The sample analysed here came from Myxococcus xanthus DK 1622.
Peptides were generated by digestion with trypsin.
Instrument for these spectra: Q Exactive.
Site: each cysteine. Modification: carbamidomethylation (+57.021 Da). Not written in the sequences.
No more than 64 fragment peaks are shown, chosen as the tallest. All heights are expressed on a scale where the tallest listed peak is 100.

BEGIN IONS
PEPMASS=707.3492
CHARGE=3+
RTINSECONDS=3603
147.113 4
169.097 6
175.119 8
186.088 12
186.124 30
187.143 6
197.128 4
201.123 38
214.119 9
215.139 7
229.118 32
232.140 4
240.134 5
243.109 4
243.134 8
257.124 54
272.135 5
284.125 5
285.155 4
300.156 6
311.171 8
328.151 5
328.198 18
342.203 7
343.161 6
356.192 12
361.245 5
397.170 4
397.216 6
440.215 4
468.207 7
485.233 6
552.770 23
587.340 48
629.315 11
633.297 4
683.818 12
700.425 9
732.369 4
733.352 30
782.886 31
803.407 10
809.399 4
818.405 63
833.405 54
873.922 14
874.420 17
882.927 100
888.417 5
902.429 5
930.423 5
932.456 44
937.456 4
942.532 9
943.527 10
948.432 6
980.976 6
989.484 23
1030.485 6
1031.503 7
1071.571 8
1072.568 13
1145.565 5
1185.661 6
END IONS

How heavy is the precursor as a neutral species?
2119.026 Da, where the mass equals 3 times (m/z − 1.00728).

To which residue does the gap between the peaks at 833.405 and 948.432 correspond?
The residue matching the gap of 115.027 is asparagine (N) with deamidation, residue mass 115.027.

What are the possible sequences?
AANVEAVVFDRN(deam)GFPYHGR, confident

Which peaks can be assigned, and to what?
175.119: y1 | 186.088: internal-AN | 186.124: internal-NV-CO | 201.123: internal-VE-CO | 214.119: internal-NV | 229.118: internal-VE | 232.140: y2 | 257.124: b3 | 272.135: internal-DR | 285.155: internal-ANV | 300.156: internal-VEA | 328.198: a4 | 343.161: internal-NVE | 356.192: b4 | 468.207: b5-NH3 | 485.233: b5 | 552.770: y9++ | 629.315: y5 | 683.818: y11++ | 733.352: y12++ | 782.886: y13++ | 809.399: y14-H2O++ | 818.405: y14++ | 833.405: y7 | 873.922: y15-H2O++ | 874.420: y15-NH3++ | 882.927: y15++ | 932.456: y16++ | 948.432: y8 | 980.976: y17-NH3++ | 989.484: y17++

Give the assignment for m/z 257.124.
The signal at m/z 257.124 is annotated b3: the first 3 residues (AAN), charge 1+.

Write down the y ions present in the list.
y1, y2, y5, y7, y8, y9, y11, y12, y13, y14, y15, y16 and y17.

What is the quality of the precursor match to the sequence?
Theory gives m/z 707.3485; the error is then +1.1 ppm.